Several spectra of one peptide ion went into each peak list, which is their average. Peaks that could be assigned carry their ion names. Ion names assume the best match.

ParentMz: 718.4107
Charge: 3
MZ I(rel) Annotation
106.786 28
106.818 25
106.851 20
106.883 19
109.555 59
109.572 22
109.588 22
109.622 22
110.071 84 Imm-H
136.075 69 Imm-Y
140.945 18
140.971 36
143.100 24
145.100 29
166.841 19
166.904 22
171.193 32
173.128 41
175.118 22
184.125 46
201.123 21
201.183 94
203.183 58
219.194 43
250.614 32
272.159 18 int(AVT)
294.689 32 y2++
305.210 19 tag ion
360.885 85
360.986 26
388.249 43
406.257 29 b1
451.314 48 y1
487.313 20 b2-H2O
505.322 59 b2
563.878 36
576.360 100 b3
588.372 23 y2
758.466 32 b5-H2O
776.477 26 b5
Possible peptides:
1) (+304.21)-TVAVTVNGEIYNHK(+304.21) | fairly confident
Theoretical neutral mass: 2152.2102 Da
Matched intensity: 37%
Protein's organism: Arabidopsis thaliana
Stretches of unproven order: V4-T5, V6-N12

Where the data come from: This one is from Arabidopsis thaliana. Fragmentation by HCD.